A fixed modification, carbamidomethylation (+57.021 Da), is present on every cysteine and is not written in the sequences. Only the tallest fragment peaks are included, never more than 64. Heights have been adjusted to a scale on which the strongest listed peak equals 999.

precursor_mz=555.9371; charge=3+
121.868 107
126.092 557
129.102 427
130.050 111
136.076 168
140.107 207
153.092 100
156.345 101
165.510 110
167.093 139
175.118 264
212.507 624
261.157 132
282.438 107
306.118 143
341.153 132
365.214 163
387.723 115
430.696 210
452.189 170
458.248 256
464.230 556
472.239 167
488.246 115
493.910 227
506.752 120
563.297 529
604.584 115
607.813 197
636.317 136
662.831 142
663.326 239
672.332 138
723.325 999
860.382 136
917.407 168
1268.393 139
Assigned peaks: 175.118 [y1] | 464.230 [y4] | 563.297 [y5] | 723.325 [y6] | 860.382 [y7] | 430.696 [y7++] | 917.407 [y8] | 607.813 [y10++] | 452.189 [b4] | 636.317 [b5] | 472.239 [b8++] | 662.831 [y11-H2O++] | 663.326 [y11-NH3++] | 306.118 [b3-H2O]
Proposed peptides:
* ADHQK(prop)LGHCVTMGR: 90%
Modified residues: propionylation on K5
Formula: C68H112N24O21S2
Error: +1.2 ppm
Explained intensity: 48%
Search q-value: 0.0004
Protein: Cytosolic acyl coenzyme A thioester hydrolase (Acot7, Q91V12)
Position in protein: 46-59
Observed mass: 1664.789 Da
Residues the ladder does not order: A1-Q4, T11-G13

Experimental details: The sample originates from Mus musculus. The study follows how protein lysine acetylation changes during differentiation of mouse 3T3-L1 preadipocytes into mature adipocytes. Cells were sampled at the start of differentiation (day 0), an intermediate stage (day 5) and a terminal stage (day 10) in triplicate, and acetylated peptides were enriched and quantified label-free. Conditions of this sample: strain: 3T3-L1; material: differentiating adipocyte cells; extract: acetyl-lysine peptide immunoaffinity enrichment. Protein cleavage by trypsin. Analysis was carried out on Q Exactive HF.